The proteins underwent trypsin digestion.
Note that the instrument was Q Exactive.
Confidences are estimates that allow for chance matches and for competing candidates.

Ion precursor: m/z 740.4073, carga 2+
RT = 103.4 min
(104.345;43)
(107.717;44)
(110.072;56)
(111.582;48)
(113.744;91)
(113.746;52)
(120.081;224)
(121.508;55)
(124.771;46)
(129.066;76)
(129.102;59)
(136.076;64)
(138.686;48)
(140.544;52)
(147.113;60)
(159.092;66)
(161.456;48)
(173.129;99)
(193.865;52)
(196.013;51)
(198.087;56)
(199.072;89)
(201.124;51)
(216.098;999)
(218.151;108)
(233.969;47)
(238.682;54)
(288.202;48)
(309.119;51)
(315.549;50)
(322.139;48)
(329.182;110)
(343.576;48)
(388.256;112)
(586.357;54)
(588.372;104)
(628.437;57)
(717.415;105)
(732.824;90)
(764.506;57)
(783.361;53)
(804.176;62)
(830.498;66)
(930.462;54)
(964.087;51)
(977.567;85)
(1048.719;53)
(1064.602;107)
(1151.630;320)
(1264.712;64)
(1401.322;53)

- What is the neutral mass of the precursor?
  Mass (neutral) 1478.800 Da, computed as (m/z − 1.00728) × 2.

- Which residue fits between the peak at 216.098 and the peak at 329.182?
  The two peaks differ by 113.084; this matches leucine or isoleucine (L/I), residue mass 113.084.

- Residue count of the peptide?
  A total of 14 residues.

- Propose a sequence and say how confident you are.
  TNISSFLESIGLAK, probability 0.99

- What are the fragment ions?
  120.081 -> immonium F, 129.102 -> y1-H2O, 147.113 -> y1, 198.087 -> b2-H2O, 199.072 -> b2-NH3, 201.124 -> y2-NH3, 216.098 -> b2, 218.151 -> y2, 322.139 -> internal SSF, 329.182 -> b3, 388.256 -> y4, 588.372 -> y6, 717.415 -> y7, 830.498 -> y8, 977.567 -> y9, 1064.602 -> y10, 1151.630 -> y11, 1264.712 -> y12

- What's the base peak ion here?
  At m/z 216.098 the ion is b2, which denotes the first 2 residues (TN), charge 1+.

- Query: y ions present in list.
  y1, y2, y4, y6, y7, y8, y9, y10, y11 and y12.